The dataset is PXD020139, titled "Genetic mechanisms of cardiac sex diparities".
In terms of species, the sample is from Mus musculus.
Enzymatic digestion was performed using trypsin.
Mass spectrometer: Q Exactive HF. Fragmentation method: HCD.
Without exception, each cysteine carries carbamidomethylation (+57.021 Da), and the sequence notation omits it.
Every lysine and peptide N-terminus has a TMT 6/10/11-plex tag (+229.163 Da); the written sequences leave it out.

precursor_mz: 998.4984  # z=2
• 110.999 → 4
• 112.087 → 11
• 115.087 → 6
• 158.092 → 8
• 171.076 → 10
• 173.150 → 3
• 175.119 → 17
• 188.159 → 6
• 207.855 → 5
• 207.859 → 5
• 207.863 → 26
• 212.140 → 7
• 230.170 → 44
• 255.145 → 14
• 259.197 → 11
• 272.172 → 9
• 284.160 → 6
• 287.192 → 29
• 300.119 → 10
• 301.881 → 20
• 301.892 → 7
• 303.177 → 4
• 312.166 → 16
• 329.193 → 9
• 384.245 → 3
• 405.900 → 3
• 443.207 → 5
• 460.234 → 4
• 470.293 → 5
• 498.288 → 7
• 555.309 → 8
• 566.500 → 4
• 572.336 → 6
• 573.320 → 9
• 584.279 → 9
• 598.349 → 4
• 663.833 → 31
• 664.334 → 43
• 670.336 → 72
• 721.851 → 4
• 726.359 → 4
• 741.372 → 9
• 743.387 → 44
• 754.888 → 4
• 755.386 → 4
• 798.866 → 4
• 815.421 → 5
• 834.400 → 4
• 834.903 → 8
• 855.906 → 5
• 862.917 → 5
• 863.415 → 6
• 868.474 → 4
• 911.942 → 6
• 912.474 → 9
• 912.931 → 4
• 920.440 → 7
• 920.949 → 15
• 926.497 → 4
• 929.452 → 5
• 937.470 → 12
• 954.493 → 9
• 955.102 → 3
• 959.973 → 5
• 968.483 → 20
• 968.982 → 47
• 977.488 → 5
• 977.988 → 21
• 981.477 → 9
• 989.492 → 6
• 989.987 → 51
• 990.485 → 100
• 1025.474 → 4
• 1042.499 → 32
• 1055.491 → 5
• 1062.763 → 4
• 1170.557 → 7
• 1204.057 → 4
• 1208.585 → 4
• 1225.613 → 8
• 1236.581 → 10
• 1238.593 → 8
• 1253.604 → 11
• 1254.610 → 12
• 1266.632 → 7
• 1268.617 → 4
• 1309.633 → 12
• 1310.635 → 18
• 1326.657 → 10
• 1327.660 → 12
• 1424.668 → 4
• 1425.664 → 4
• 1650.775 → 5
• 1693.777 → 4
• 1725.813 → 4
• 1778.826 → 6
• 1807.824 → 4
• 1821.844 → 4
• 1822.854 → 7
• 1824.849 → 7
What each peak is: 112.087 imm R-NH3, 158.092 y1-NH3+, 171.076 int P[Oxidation]G, 175.119 y1+, 230.170 intact tag, 255.145 y2-NH3+, 259.197 a1+, 272.172 y2+, 284.160 int P[Oxidation]GL, 287.192 b1+, 300.119 int P[Oxidation]GE, 312.166 y3-NH3+, 329.193 y3+, 384.245 b2+, 443.207 y4-NH3+, 460.234 y4+, 470.293 a3+, 498.288 b3+, 555.309 b4+, 573.320 y5+, 663.833 y13++, 664.334 y13++ isotope, 670.336 b5+, 726.359 y7-NH3+, 741.372 b6+, 743.387 y7+, 834.400 b15++, 862.917 b16++, 863.415 b16++ isotope, 926.497 a8+, 929.452 y9+, 937.470 b8-NH3+, 954.493 b8+, 989.492 p-H2O++, 989.987 p-NH3++, 990.485 p-NH3++ isotope, 1025.474 y10-NH3+, 1042.499 y10+, 1225.613 a11+, 1236.581 b11-NH3+, 1238.593 y12-NH3+, 1253.604 b11+, 1254.610 b11+ isotope, 1309.633 y13-NH3+, 1310.635 y13-NH3+ isotope, 1326.657 y13+, 1327.660 y13+ isotope, 1424.668 y14-NH3+, 1425.664 y14-NH3+ isotope, 1650.775 b15-NH3+
Possible sequences:
1) GPNGDAGRP[Oxidation]GEP[Oxidation]GLMGPR 75%
Precursor neutral mass: 1994.982 Da